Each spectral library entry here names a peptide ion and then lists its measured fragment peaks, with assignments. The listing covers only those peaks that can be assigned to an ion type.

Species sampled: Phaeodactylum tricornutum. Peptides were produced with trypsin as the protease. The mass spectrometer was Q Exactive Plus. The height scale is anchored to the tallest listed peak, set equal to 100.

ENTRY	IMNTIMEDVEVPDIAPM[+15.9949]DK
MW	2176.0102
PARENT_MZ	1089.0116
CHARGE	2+
(217.136, 11) [a2]
(245.131, 16) [b2]
(347.138, 10) [internal MNT]
(460.220, 28) [b4]
(506.226, 100) [y4]
(577.264, 32) [y5]
(690.340, 9) [y6]
(838.424, 38) [y8-CH4SO]
(1001.496, 14) [y9]
(1130.534, 10) [y10]
(1354.626, 24) [b12-H2O]
(1355.608, 11) [b12-NH3]
(1604.714, 14) [y14]
//
ID confidence: 0.99

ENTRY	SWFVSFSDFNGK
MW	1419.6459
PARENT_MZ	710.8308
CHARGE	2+
(120.081, 54) [imm(F)]
(129.102, 15) [y1-H2O]
(130.086, 3) [y1-NH3]
(147.113, 4) [y1]
(159.091, 7) [imm(W)]
(204.133, 9) [y2]
(207.112, 4) [internal SF-CO]
(235.107, 7) [internal SF]
(246.123, 62) [a2]
(262.117, 2) [internal FN]
(274.118, 100) [b2]
(301.150, 7) [y3-NH3]
(318.176, 17) [y3]
(350.134, 4) [internal FSD]
(421.185, 19) [b3]
(437.165, 5) [internal SFSD]
(448.218, 6) [y4-NH3]
(465.244, 13) [y4]
(563.244, 3) [y5-NH3]
(580.271, 8) [y5]
(650.272, 4) [y6-NH3]
(667.301, 15) [y6]
(814.367, 12) [y7]
(884.375, 5) [y8-NH3]
(901.401, 34) [y8]
(1000.472, 15) [y9]
(1147.537, 12) [y10]
//
ID confidence: 0.99

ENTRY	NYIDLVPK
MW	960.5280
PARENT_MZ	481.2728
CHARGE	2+
(70.066, 35) [imm(P)]
(72.081, 34) [imm(V)]
(84.081, 13) [imm(K-NH3)]
(86.097, 100) [imm(L/I)]
(87.055, 6) [a1]
(88.039, 8) [imm(D)]
(129.102, 24) [y1-H2O]
(130.086, 5) [y1-NH3]
(136.075, 20) [imm(Y)]
(147.112, 9) [y1]
(169.132, 4) [internal VP-CO]
(197.127, 7) [internal VP]
(201.122, 6) [internal ID-CO]
(226.155, 4) [y2-H2O]
(229.117, 4) [internal ID]
(244.165, 28) [y2]
(250.117, 15) [a2]
(278.112, 3) [b2]
(342.202, 4) [internal IDL]
(571.345, 4) [y5]
(684.425, 2) [y6]
//
ID confidence: 0.95

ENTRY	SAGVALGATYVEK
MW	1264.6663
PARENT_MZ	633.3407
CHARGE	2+
(102.055, 4) [imm(E)]
(129.102, 71) [y1-H2O]
(130.086, 7) [y1-NH3]
(131.081, 40) [a2]
(136.075, 30) [imm(Y)]
(143.118, 5) [internal VA-CO]
(147.112, 16) [y1]
(157.097, 14) [internal GV]
(157.133, 7) [internal AL-CO]
(159.076, 39) [b2]
(171.112, 5) [internal VA]
(185.128, 6) [internal AL]
(198.087, 5) [b3-H2O]
(212.102, 6) [internal GAT-H2O]
(216.097, 100) [b3]
(228.134, 23) [internal AGV]
(230.113, 7) [internal GAT]
(242.149, 4) [internal ALG]
(258.144, 12) [y2-H2O]
(265.117, 5) [internal TY]
(276.155, 15) [y2]
(287.171, 48) [a4]
(297.155, 15) [b4-H2O]
(299.171, 4) [internal AGVA]
(313.187, 5) [internal ALGA]
(315.166, 21) [b4]
(358.208, 9) [a5]
(368.193, 18) [b5-H2O]
(375.223, 21) [y3]
(386.203, 14) [b5]
(393.176, 9) [internal GATY]
(538.287, 16) [y4]
(639.333, 13) [y5]
(710.371, 10) [y6]
(767.391, 67) [y7]
(880.475, 33) [y8]
(951.512, 55) [y9]
(1107.601, 8) [y11]
//
ID confidence: 0.99

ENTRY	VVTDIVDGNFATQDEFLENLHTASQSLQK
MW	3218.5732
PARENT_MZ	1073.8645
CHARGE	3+
(229.118, 11) [internal DI]
(242.149, 13) [internal LQ]
(244.092, 11) [internal QD]
(257.159, 28) [y2-H2O]
(258.144, 33) [y2-NH3]
(275.171, 28) [y2]
(298.139, 10) [internal VTD-H2O]
(300.190, 14) [b3]
(316.150, 29) [internal VTD]
(328.188, 15) [internal DIV]
(330.165, 73) [internal TDI]
(397.209, 13) [b4-H2O]
(415.218, 100) [b4]
(429.235, 54) [internal VTDI]
(475.284, 24) [y4]
(500.304, 36) [a5]
(510.293, 10) [b5-H2O]
(528.301, 60) [b5]
(690.376, 34) [y6]
(761.410, 33) [y7]
(862.464, 63) [y8]
(999.520, 67) [y9]
(1045.001, 15) [y18^2+]
(1080.522, 30) [y19^2+]
(1112.594, 11) [y10]
(1113.601, 15) [y10 iso1]
(1226.645, 43) [y11]
(1239.606, 10) [y22^2+]
(1240.102, 24) [y22^2+ iso1]
(1297.111, 15) [y23^2+]
(1297.604, 33) [y23^2+ iso1]
(1338.643, 11) [y12-NH3]
(1339.649, 12) [y12-NH3 iso1]
(1346.650, 25) [y24^2+]
(1355.695, 47) [y12]
(1468.754, 21) [y13]
(1615.844, 35) [y14]
(1744.889, 14) [y15]
(1859.907, 23) [y16]
(1970.938, 10) [y17-NH3]
(2088.992, 12) [y18]
//
ID confidence: 0.99